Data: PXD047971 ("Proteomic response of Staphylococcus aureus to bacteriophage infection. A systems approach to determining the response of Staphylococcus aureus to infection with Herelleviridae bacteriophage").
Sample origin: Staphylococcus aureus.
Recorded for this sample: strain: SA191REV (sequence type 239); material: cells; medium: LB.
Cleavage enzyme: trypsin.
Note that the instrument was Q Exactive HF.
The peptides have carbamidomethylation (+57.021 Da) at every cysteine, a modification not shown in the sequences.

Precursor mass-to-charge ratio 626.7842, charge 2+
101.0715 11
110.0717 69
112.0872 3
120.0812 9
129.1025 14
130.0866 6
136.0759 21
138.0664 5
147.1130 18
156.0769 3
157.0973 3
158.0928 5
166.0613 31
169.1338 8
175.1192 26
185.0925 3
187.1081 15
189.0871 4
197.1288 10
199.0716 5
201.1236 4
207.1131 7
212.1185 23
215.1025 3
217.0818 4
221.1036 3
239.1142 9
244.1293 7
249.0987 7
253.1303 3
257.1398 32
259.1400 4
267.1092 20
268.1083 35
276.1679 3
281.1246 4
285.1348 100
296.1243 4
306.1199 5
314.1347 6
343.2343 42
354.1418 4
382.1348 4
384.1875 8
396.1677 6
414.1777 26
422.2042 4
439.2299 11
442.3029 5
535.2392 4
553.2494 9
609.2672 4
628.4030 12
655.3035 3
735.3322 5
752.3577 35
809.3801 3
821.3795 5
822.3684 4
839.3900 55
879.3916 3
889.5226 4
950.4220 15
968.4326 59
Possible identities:
1) FHESPSEYTR	confident, 99%
Elemental formula: C55H77N15O19; Precursor mass error: +1.5 ppm; Backbone bonds with an ion: 8 of 9; Organism: Staphylococcus aureus; Neutral mass: 1251.554 Da
Fragment annotation:
101.0715 11 unknown
110.0717 69 immonium H
112.0872 3 immonium R-NH3
120.0812 9 immonium F
129.1025 14 unknown
130.0866 6 unknown
136.0759 21 immonium Y
138.0664 5 unknown
147.1130 18 unknown
156.0769 3 unknown
157.0973 3 internal-SP-CO
158.0928 5 y1-NH3
166.0613 31 unknown
169.1338 8 unknown
175.1192 26 y1
185.0925 3 internal-SP
187.1081 15 unknown
189.0871 4 internal-ES-CO
197.1288 10 unknown
199.0716 5 internal-ES-H2O
201.1236 4 unknown
207.1131 7 unknown
212.1185 23 unknown
215.1025 3 unknown
217.0818 4 internal-ES
221.1036 3 unknown
239.1142 9 internal-HE-CO
244.1293 7 unknown
249.0987 7 internal-HE-H2O
253.1303 3 unknown
257.1398 32 a2
259.1400 4 y2-NH3
267.1092 20 internal-HE
268.1083 35 unknown
276.1679 3 y2
281.1246 4 unknown
285.1348 100 b2
296.1243 4 internal-ESP-H2O
306.1199 5 unknown
314.1347 6 internal-ESP
343.2343 42 unknown
354.1418 4 internal-HES
382.1348 4 unknown
384.1875 8 unknown
396.1677 6 b3-H2O
414.1777 26 b3
422.2042 4 y3-NH3
439.2299 11 y3
442.3029 5 unknown
535.2392 4 unknown
553.2494 9 y9^2
609.2672 4 unknown
628.4030 12 unknown
655.3035 3 y5
735.3322 5 y6-NH3
752.3577 35 y6
809.3801 3 unknown
821.3795 5 y7-H2O
822.3684 4 y7-NH3
839.3900 55 y7
879.3916 3 unknown
889.5226 4 unknown
950.4220 15 y8-H2O
968.4326 59 y8